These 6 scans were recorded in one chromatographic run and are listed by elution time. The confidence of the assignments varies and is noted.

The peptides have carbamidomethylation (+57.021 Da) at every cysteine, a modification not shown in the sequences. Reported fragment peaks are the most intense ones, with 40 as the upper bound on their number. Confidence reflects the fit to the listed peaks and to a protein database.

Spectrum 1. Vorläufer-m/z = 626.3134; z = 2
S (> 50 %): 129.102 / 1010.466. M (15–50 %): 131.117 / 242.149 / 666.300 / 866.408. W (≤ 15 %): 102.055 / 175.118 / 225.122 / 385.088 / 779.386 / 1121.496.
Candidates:
* LQGSSLSSESTR - probable, 90%
Matched intensity: 73%
Assigned peaks: 175.118 = y1; 666.300 = y6; 779.386 = y7; 866.408 = y8; 1010.466 = y10; 242.149 = b2; 1121.496 = y11-NH3; 225.122 = b2-NH3; 102.055 = Imm-E

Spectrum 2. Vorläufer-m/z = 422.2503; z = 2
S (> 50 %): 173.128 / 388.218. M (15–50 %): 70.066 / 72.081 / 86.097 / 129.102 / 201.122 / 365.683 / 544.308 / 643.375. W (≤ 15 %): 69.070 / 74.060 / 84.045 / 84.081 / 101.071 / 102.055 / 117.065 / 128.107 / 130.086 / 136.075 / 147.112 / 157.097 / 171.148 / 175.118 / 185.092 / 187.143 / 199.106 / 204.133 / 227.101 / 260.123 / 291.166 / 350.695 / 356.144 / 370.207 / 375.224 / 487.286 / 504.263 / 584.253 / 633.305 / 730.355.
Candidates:
* TVVGVPSGK - confident, 99%
Matched intensity: 73%
Protein's organism: Macaca mulatta
Assigned peaks: 147.112 = y1; 204.133 = y2; 291.166 = y3; 388.218 = y4; 487.286 = y5; 544.308 = y6; 643.375 = y7; 201.122 = b2; 129.102 = y1-H2O; 130.086 = y1-NH3; 370.207 = y4-H2O; 74.060 = a1; 173.128 = a2; 157.097 = internal-VG; 185.092 = internal-PS; 70.066 = Imm-P; 72.081 = Imm-V; 84.081 = Imm-K-NH3

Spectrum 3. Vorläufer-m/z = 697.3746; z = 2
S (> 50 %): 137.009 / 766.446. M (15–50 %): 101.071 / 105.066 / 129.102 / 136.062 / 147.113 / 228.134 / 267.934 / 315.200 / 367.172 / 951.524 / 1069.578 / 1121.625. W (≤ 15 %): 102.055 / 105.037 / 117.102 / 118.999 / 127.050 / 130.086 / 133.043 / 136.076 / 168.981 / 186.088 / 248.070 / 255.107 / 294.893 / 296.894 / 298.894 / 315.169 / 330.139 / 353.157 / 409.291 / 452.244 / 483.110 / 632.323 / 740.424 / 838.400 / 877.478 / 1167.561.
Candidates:
* GSQGLGQPSGPLPAK - probable, 90%
Matched intensity: 48%
Assigned peaks: 147.113 = y1; 315.200 = y3; 766.446 = y8; 951.524 = y10; 1121.625 = y12; 330.139 = b4; 129.102 = y1-H2O; 130.086 = y1-NH3; 877.478 = y9-NH3; 127.050 = b2-H2O; 255.107 = b3-H2O; 228.134 = internal-GLG; 101.071 = Imm-Q

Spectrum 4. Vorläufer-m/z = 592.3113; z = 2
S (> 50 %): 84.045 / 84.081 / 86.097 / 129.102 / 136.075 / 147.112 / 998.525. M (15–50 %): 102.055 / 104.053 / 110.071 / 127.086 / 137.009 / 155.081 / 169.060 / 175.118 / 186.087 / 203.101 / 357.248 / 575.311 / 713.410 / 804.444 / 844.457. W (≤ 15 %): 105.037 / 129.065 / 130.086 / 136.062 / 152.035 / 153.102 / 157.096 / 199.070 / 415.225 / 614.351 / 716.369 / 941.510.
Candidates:
* GQGPMVQEPLK - confident, 99%
Matched intensity: 68%
Assigned peaks: 147.112 = y1; 357.248 = y3; 614.351 = y5; 713.410 = y6; 844.457 = y7; 941.510 = y8; 998.525 = y9; 186.087 = b2; 129.102 = y1-H2O; 130.086 = y1-NH3; 169.060 = b2-NH3; 127.086 = internal-GP-CO; 155.081 = internal-GP; 84.045 = Imm-E-H2O; 84.081 = Imm-K-NH3; 86.097 = Imm-L/I; 102.055 = Imm-E; 104.053 = Imm-M

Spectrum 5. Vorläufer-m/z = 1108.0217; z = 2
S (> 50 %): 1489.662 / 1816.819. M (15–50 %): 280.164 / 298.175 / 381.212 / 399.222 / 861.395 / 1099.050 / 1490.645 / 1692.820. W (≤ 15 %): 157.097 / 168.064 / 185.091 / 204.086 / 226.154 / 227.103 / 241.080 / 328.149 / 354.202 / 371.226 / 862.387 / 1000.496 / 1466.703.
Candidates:
* SPLTPETPSSEEVSYEFTSK - probable, 90%
Matched intensity: 69%
Assigned peaks: 861.395 = y7; 1489.662 = y13; 1816.819 = y16; 185.091 = b2; 298.175 = b3; 399.222 = b4; 280.164 = b3-H2O; 381.212 = b4-H2O; 157.097 = a2; 371.226 = a4; 227.103 = internal-PE; 328.149 = internal-TPE

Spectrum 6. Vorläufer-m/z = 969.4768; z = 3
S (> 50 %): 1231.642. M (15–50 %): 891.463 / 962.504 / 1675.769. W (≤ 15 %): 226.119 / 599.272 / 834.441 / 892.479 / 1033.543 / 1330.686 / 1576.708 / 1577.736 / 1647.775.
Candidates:
* YAASDSEPERDELLVPTAAGPYATVQR - possible, 60%
Assigned peaks: 834.441 = y7; 891.463 = y8; 962.504 = y9; 1033.543 = y10; 1231.642 = y12; 1330.686 = y13; 1576.708 = b14; 1675.769 = b15; 1647.775 = a15; 226.119 = internal-AGP

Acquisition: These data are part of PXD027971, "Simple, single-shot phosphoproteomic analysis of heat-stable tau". Species in the dataset: Macaca mulatta and Rattus norvegicus. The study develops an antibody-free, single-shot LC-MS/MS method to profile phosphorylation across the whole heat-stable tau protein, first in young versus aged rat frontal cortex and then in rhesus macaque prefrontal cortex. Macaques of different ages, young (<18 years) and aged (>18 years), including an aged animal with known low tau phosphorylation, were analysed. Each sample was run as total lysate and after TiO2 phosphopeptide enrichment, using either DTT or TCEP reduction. Sample conditions: material: dorsolateral prefrontal cortex; time: 28.6 years of age; age group: aged; extract: heat-stable fraction, total lysate (unenriched). The proteins were cleaved with trypsin. Spectra from Q Exactive.